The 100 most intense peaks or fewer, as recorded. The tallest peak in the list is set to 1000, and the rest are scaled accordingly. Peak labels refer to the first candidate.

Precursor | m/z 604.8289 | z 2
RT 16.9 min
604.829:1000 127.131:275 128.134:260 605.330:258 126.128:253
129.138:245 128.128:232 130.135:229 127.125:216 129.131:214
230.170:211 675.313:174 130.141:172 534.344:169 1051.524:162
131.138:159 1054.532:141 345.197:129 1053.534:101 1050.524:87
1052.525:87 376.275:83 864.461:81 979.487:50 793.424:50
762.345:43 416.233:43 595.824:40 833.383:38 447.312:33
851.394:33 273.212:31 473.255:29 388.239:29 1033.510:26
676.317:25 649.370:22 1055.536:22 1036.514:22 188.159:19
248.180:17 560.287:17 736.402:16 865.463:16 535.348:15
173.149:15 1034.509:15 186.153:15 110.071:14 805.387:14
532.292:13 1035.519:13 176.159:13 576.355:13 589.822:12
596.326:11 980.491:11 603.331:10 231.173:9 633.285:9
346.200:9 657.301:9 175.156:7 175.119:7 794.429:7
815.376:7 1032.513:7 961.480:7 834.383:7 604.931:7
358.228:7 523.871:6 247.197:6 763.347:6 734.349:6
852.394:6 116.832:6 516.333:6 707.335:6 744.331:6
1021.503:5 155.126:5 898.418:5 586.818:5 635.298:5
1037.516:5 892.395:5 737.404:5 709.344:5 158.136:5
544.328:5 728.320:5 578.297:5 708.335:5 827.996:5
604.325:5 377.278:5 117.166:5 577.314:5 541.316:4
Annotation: 126.128 reporter, 127.125 reporter, 127.131 reporter, 128.128 reporter, 128.134 reporter, 129.131 reporter, 129.138 reporter, 130.135 reporter, 130.141 reporter, 131.138 reporter, 230.170 tag ion, 231.173 tag ion isotope, 345.197 b1, 346.200 b1 isotope, 376.275 y1, 377.278 y1 isotope, 388.239 a2, 416.233 b2, 447.312 y2, 473.255 b3, 516.333 y3-H2O, 532.292 a4, 534.344 y3, 535.348 y3 isotope, 560.287 b4, 595.824 parent-H2O^2, 596.326 parent-H2O^2 isotope, 604.829 parent^2, 605.330 parent^2 isotope, 649.370 y4, 657.301 b5-H2O, 675.313 b5, 676.317 b5 isotope, 734.349 a6, 736.402 y5, 737.404 y5 isotope, 744.331 b6-H2O, 762.345 b6, 763.347 b6 isotope, 793.424 y6, 794.429 y6 isotope, 805.387 a7, 815.376 b7-H2O, 833.383 b7, 834.383 b7 isotope, 864.461 y7, 865.463 y7 isotope
Candidates, best first:
  [TMT6plex]-DAGSDSAK[TMT6plex] | very high, 99%
Formula: C44[13C]8H87N11[15N]2O19; Share of listed intensity explained: 82%; Bonds covered: 7 of 7; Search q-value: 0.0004

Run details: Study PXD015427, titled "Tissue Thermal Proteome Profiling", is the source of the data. The sample derives from Rattus norvegicus. The peptides result from digestion with trypsin. Run on Q Exactive, fragmented with HCD.